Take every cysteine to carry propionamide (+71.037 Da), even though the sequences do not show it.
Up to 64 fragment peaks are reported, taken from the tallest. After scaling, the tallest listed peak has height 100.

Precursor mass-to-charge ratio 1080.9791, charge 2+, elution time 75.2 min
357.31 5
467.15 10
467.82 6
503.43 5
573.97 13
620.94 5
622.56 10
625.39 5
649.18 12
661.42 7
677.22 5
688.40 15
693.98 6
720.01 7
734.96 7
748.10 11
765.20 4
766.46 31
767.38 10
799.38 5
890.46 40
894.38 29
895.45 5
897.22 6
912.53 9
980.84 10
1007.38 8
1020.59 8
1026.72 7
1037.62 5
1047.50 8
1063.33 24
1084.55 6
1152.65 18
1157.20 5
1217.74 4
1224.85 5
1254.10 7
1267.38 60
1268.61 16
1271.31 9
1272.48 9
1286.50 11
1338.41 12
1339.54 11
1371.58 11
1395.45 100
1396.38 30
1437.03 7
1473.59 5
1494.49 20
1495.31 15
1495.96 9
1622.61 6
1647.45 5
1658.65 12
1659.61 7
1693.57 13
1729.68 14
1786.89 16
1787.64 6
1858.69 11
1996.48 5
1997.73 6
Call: EACEYVGADDFTTNAAEGVK, probability 99%
Matched intensity: 67%
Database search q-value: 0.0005
Protein: Cobalamin-binding protein (CPZ25_011080, A0A4P9CD54)
Taxon: Eubacterium maltosivorans
Order not fixed by the main ion series: E1-A2, E4-Y5, N14-A15, G18-K20
Peak labels:
m/z 357.31: b3-H2O
m/z 503.43: y5
m/z 625.39: y12-H2O 2+
m/z 649.18: b5-H2O
m/z 688.40: y7
m/z 748.10: y15 2+ or b6-H2O
m/z 766.46: b6
m/z 767.38: b6 M+1
m/z 890.46: y9
m/z 894.38: b8
m/z 895.45: b8 M+1
m/z 980.84: y18 2+
m/z 1020.59: y10-NH3
m/z 1037.62: y10
m/z 1152.65: y11
m/z 1267.38: y12
m/z 1271.31: b11
m/z 1272.48: b11 M+1
m/z 1338.41: y13
m/z 1339.54: y13 M+1
m/z 1395.45: y14
m/z 1396.38: y14 M+1
m/z 1473.59: b13
m/z 1494.49: y15
m/z 1495.31: y15 M+1
m/z 1658.65: b15
m/z 1659.61: b15 M+1
m/z 1729.68: b16
m/z 1786.89: y17
m/z 1858.69: b17

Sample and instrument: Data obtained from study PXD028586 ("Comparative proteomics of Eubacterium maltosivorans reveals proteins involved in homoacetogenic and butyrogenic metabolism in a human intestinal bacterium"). Organism: Eubacterium maltosivorans. Recorded for this sample: material: cells; time: late exponential phase. Digestion of the proteins employed trypsin. Acquisition details: instrument LTQ Orbitrap, fragmentation CID. Expect fragment mass errors of up to 0.5 m/z.